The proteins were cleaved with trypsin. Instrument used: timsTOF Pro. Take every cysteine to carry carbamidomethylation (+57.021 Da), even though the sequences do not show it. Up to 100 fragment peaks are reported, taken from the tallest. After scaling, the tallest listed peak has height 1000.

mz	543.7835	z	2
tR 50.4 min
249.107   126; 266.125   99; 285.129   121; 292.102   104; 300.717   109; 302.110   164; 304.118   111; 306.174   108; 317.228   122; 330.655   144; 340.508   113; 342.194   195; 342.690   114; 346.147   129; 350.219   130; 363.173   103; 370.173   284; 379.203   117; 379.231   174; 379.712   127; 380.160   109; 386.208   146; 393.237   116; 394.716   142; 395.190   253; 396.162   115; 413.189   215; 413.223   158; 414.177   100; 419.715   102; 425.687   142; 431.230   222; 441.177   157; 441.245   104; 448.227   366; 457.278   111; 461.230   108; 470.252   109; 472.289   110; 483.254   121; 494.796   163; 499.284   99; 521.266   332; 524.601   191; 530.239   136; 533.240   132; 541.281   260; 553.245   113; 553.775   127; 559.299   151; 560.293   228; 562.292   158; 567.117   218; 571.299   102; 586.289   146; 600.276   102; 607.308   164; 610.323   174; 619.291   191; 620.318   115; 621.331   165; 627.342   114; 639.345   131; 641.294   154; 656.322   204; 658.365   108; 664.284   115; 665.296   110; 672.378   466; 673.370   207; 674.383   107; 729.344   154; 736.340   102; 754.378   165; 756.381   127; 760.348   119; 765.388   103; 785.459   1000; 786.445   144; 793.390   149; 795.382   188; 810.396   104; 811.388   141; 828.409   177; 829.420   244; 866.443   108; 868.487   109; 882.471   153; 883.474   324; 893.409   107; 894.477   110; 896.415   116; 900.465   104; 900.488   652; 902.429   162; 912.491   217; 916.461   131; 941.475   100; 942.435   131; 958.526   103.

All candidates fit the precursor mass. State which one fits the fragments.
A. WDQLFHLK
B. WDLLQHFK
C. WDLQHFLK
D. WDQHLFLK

The answer is WDLLQHFK, option B. Matched b and y ions per candidate: 4 for A, 7 for B, 5 for C and 4 for D.

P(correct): 0.98
Explained peaks:
302.110 → b2
393.237 → y6^2+
413.223 → y3-H2O
431.230 → y3
541.281 → y4-H2O
559.299 → y4
672.378 → y5
785.459 → y6
793.390 → b6
882.471 → y7-H2O
883.474 → y7-NH3
900.488 → y7